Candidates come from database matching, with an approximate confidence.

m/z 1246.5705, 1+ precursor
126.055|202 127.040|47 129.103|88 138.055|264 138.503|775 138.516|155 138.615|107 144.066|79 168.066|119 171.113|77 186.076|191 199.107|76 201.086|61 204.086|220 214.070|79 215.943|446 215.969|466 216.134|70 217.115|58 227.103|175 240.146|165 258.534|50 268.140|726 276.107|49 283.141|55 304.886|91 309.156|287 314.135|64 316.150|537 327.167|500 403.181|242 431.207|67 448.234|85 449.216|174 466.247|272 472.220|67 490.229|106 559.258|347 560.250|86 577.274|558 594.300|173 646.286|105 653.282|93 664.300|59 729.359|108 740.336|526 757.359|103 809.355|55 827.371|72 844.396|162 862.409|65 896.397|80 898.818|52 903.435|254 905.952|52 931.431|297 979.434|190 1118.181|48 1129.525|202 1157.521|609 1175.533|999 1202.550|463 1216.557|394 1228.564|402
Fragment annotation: 316.150 -> y3 +PEA | 403.181 -> y4 +S | 653.282 -> y6 +YS | 979.434 -> y9 +PTQ | 268.140 -> b2 +[Gln->pyro-Glu]-QR | 466.247 -> b4 +PT | 594.300 -> b5 +Q | 757.359 -> b6 +Y | 844.396 -> b7 +S | 931.431 -> b8 +S | 1157.521 -> b10 +PE | 201.086 -> y2-18 | 577.274 -> b5-17 | 740.336 -> b6-17 | 827.371 -> b7-17 | 240.146 -> a2 | 903.435 -> a8 | 1129.525 -> a10 | 1228.564 -> precursor-18 | 309.156 -> internal PTQ-18 | 314.135 -> internal SPE | 327.167 -> internal PTQ | 490.229 -> internal PTQY
Suggested sequence: [Gln->pyro-Glu]-QRPTQYSSPEA
Chance of being right: 0.99
Mods: cyclisation to pyroglutamate on the N-terminus; Monoisotopic mass: 1245.5626 Da; Error: +0.5 ppm; Share of listed intensity explained: 48%; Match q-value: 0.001; Source protein: Pupal cuticle protein Edg-78E (HERILL_LOCUS13156, A0A7R8V1D0); Taxon: Hermetia illucens

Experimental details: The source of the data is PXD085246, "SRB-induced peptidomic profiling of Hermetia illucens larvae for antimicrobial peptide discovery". Sample origin: Hermetia illucens. The study looks for antimicrobial peptides that black soldier fly larvae make when challenged with the sulfate-reducing bacterium Desulfovibrio vulgaris. Fifth-instar larvae injected with D. vulgaris were compared with untreated control larvae by peptidomics, and upregulated peptides were screened as antimicrobial candidates. Sample details: material: whole larvae; time: fifth-instar larvae, 24 h after challenge; treatment: untreated control; extract: 8 M urea lysate, ultrafiltration filtrate (peptides). Which protease was used? None; the peptides were measured undigested. Run on Q Exactive HF-X, fragmented with HCD.